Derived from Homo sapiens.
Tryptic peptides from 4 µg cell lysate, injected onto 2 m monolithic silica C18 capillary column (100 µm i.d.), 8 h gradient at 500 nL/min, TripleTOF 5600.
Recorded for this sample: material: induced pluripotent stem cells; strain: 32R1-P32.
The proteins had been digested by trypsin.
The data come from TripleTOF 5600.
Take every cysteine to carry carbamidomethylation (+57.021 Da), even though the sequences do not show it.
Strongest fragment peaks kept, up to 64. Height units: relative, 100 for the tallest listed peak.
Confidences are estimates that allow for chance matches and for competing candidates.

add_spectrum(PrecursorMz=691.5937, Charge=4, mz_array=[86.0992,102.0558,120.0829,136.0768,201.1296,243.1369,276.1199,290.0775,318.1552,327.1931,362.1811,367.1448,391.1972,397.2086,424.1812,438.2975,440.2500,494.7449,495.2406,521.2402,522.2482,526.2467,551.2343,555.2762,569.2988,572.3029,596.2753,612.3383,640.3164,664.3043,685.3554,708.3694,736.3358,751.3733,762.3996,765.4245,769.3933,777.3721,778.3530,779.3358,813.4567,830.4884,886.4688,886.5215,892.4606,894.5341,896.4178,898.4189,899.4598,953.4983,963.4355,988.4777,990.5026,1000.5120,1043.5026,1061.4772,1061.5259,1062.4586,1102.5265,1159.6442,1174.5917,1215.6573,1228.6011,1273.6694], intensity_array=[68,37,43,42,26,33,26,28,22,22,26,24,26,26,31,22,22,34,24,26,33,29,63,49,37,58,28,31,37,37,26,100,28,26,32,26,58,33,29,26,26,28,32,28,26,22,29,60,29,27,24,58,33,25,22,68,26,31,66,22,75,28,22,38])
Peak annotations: y3 +SYK (397.2086); y5 +TA (569.2988); y8 +EEA (898.4189); y9 +Y (1061.4772); b5 (572.3029); b7 +IQ (813.4567); b9 +CE (1102.5265); y7-H2O (751.3733); b4-H2O (440.2500); b5-NH3 (555.2762); imm(L/I) (86.0992); imm(E) (102.0558); imm(F) (120.0829); imm(Y) (136.0768)
Hits: {"KLTDNIQCEIFQVLYEEATASYK": "probable"}
Modified residues: only the fixed ones
Elemental formula: C123H191N29O41S
Theoretical neutral mass: 2762.3473 Da
Precursor error: -0.6 ppm
Share of listed intensity explained: 28%
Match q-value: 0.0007
Residues the ladder does not order: K1-N5, I6-Q7, C8-E9, I10-L14, E16-A18, T19-A20, S21-K23